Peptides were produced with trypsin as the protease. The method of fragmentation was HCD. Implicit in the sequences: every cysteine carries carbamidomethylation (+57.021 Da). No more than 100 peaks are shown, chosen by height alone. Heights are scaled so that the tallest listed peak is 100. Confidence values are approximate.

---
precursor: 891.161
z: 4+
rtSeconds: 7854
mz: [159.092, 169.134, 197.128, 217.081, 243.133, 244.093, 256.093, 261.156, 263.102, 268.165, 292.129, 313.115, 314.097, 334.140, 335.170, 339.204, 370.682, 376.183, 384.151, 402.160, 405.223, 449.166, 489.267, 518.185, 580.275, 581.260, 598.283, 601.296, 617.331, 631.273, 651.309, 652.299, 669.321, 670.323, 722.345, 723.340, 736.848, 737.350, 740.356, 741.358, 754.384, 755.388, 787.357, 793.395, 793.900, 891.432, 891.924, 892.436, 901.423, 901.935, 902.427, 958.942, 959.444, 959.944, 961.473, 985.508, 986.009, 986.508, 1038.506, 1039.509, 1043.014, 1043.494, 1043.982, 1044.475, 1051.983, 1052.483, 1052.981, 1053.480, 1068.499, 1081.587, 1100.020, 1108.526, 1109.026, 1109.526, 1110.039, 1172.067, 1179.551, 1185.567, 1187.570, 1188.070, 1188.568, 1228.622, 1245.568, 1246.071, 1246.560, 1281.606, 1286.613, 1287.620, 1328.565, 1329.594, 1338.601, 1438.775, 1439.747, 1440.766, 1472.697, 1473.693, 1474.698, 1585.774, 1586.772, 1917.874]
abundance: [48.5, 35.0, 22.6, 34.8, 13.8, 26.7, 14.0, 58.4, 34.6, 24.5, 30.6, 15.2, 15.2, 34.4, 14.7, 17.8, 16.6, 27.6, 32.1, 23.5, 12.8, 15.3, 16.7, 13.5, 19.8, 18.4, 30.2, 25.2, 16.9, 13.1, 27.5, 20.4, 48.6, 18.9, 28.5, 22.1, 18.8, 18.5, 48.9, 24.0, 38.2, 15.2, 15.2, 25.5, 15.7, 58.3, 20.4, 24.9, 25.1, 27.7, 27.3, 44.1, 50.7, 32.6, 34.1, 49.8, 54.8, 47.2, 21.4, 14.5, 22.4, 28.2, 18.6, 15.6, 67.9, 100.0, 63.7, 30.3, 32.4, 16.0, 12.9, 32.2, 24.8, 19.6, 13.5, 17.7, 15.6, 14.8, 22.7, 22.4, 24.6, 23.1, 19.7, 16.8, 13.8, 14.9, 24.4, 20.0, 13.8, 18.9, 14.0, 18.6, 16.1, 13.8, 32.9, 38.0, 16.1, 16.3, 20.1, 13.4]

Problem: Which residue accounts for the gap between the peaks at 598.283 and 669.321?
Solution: The gap is 71.038, which matches alanine (A), residue mass 71.037.

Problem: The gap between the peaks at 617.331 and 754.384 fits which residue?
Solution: Delta = 137.053; match: histidine (H) (residue mass 137.059).

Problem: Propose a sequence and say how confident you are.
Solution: QDSAPVAAFDADGTLWDTDLGETFFHHQIDNK
Posterior probability: 99%

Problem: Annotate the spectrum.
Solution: 1052.483 (y17++ 13C), 1051.983 (y17++), 1052.981 (y17++ 13C2), 261.156 (y2), 959.444 (y16++ 13C), 740.356 (b8), 669.321 (b7), 159.092 (W immonium), 958.942 (y16++), 754.384 (y6), 1473.693 (y26-H2O++), 169.134 (internal PV-CO), 217.081 (internal DT), 263.102 (internal FD), 334.140 (internal AFD), 1472.697 (y12), 959.944 (y16++ 13C2), 1108.526 (y18++), 384.151 (b4-H2O), 1053.480 (y17++ 13C3), 598.283 (b6), 722.345 (b8-H2O), 376.183 (y3), 651.309 (b7-H2O), 244.093 (b2), 793.395 (y13++), 601.296 (y15+++), 901.423 (y15++), 1109.026 (y18++ 13C), 1188.568 (y20++ 13C2), 268.165 (internal APV), 1286.613 (y10), 741.358 (b8 13C), 402.160 (b4), 1187.570 (y20++), 197.128 (internal PV), 1188.070 (y20++ 13C), 1038.506 (y8), 652.299 (b7-NH3), 1586.772 (y13 13C), 1287.620 (y10 13C), 580.275 (b6-H2O), 1109.526 (y18++ 13C2), 670.323 (b7 13C), 1329.594 (y23-NH3++), 736.848 (y12++), 737.350 (y12++ 13C), 581.260 (b6-NH3), 339.204 (internal APVA), 617.331 (y5), 489.267 (y4), 1585.774 (y13), 793.900 (y13++ 13C), 449.166 (internal FDAD), 313.115 (b3-H2O), 314.097 (b3-NH3), 755.388 (y6 13C), 1185.567 (y9), 1039.509 (y8 13C), 1328.565 (b14-H2O), 518.185 (internal WDTD), 1100.020 (y18-NH3++)

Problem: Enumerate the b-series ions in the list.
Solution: b2, b4, b6, b7 and b8.

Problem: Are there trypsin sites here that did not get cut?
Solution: There are none.

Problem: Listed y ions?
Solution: y2, y3, y4, y5, y6, y8, y9, y10, y12, y13, y15, y16, y17, y18 and y20.

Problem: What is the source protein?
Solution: Haloacid dehalogenase (B9G79_17295, A0A1Z3NCN5, Bdellovibrio bacteriovorus), residues 24 to 55.